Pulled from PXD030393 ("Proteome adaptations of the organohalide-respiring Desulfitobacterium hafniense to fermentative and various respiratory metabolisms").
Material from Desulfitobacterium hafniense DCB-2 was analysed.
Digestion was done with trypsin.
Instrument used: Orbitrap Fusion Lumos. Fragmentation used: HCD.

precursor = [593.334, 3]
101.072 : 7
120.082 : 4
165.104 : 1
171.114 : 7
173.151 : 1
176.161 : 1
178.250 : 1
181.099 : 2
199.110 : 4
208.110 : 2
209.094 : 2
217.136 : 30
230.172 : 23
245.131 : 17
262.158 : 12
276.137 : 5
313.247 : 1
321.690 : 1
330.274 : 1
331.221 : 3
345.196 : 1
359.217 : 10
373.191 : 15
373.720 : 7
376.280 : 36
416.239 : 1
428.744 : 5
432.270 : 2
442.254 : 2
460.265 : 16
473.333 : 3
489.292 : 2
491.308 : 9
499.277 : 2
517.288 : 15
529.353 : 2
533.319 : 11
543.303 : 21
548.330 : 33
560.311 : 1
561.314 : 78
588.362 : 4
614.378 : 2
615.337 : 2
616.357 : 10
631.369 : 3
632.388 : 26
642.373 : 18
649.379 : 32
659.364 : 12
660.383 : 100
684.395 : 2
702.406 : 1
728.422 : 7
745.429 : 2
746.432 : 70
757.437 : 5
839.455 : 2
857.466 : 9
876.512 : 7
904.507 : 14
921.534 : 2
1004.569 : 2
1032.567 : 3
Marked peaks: 101.072 [imm(Q)] | 120.082 [imm(F)] | 171.114 [int(PT-CO)] | 181.099 [int(PT-H2O)] | 199.110 [int(PT)] | 217.136 [int(PF-CO)] | 230.172 [tag ion] | 245.131 [int(PF)] | 276.137 [int(FQ)] | 331.221 [a1] | 359.217 [b1] | 373.191 [int(PFQ)] | 373.720 [y5++] | 376.280 [y1] | 428.744 [y6-H2O++] | 432.270 [a2] | 442.254 [b2-H2O] | 460.265 [b2] | 491.308 [y2] | 533.319 [a3] | 543.303 [b3-H2O] | 548.330 [y3] | 561.314 [b3] | 631.369 [y4-H2O] | 632.388 [a4] | 642.373 [b4-H2O] | 649.379 [y4] | 660.383 [b4] | 728.422 [y5-H2O] | 746.432 [y5] | 757.437 [b5] | 857.466 [y6-NH3] | 876.512 [a6] | 904.507 [b6] | 1004.569 [a7] | 1032.567 [b7]
Proposed peptides:
1. (+229.16)-ETTVPFQPTGDK(+229.16) (prob. 99%)
PTMs: a TMT 6/10/11-plex tag on the N-terminus and a TMT 6/10/11-plex tag on K12; Formula: C74[13C]8H130N16[15N]2O25; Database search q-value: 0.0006; Neutral mass: 1776.980 Da